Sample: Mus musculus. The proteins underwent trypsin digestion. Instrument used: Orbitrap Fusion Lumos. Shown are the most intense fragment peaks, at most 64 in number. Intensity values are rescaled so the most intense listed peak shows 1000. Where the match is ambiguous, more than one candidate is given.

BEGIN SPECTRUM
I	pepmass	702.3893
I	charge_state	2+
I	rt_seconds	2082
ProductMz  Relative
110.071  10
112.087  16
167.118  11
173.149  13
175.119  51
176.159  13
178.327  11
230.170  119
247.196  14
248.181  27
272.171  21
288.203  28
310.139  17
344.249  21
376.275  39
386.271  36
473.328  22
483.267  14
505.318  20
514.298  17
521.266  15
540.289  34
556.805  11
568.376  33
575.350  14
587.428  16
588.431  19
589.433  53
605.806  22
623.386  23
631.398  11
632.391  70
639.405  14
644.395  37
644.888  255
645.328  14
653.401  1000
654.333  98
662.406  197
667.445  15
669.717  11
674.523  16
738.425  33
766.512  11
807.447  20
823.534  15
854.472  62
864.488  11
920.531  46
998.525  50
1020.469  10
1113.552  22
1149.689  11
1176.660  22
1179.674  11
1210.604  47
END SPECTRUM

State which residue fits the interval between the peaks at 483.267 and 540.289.
The peaks are 57.022 apart, matching glycine (G) with residue mass 57.021.

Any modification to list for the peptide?
Yes, specifically a TMT 6/10/11-plex tag on the N-terminus and phosphorylation on S3.

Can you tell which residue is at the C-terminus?
Arginine, written R.

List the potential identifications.
[+229.1629]-RLS[+79.9663]VVGPPNR
Confidence: 0.99

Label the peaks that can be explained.
112.087 immonium R-NH3
175.119 y1
230.170 intact tag
386.271 b1
483.267 y4
540.289 y5
568.376 b3-H3PO4
653.401 prec-H3PO4^2
667.445 b4-H3PO4
738.425 y7
766.512 b5-H3PO4
807.447 y8-H3PO4
823.534 b6-H3PO4
864.488 b5
920.531 y9-H3PO4